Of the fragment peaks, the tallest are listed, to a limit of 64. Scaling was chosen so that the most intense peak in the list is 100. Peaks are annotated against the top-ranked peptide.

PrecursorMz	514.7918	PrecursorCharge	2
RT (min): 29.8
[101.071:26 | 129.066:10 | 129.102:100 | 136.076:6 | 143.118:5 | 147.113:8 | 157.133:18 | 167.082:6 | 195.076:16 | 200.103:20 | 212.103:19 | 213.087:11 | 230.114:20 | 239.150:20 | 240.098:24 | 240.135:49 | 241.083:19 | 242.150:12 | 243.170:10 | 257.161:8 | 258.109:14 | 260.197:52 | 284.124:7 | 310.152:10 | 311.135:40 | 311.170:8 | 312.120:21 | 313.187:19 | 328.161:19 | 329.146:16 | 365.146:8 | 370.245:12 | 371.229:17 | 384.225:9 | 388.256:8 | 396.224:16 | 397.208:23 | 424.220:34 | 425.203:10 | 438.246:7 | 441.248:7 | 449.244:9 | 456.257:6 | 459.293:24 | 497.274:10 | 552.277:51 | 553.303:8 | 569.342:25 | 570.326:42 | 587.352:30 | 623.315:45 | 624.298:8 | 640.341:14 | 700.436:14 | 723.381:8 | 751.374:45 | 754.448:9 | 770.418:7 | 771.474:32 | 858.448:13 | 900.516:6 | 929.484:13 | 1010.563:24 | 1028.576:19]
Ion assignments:
mz,ion
101.071,a1
200.103,internal QA
230.114,a2
240.098,b2-H2O
241.083,b2-NH3
242.150,internal IQ
243.170,y2-NH3
257.161,internal QK
258.109,b2
260.197,y2
311.135,b3-H2O
312.120,b3-NH3
313.187,internal AIQ
328.161,internal QAQ
329.146,b3
370.245,y3-H2O
371.229,y3-NH3
384.225,internal AIQA
388.256,y3
424.220,b4-H2O
425.203,b4-NH3
441.248,internal IQAQ
449.244,b8^2
456.257,internal QAQK
459.293,y4
552.277,b5-H2O
570.326,y5-NH3
587.352,y5
623.315,b6-H2O
624.298,b6-NH3
700.436,y6
751.374,b7-H2O
754.448,y7-NH3
771.474,y7
900.516,y8
1028.576,prec
Best hit: QEAIQAQKI (firm)
Mods: none; Formula: C44H77N13O15; Monoisotopic mass: 1027.5662 Da; Matched intensity: 62%; Cleavages seen: 8 of 8; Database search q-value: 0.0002; Protein: Bromodomain-containing protein 8 (BRD8, Q9H0E9); Residues: 703-711; Species: Homo sapiens; Neutral mass: 1027.569 Da; Order not fixed by the main ion series: none

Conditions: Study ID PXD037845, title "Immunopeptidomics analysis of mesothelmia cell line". The sample comes from Homo sapiens. Sample preparation did not include digestion with a protease. Spectra from Orbitrap Fusion.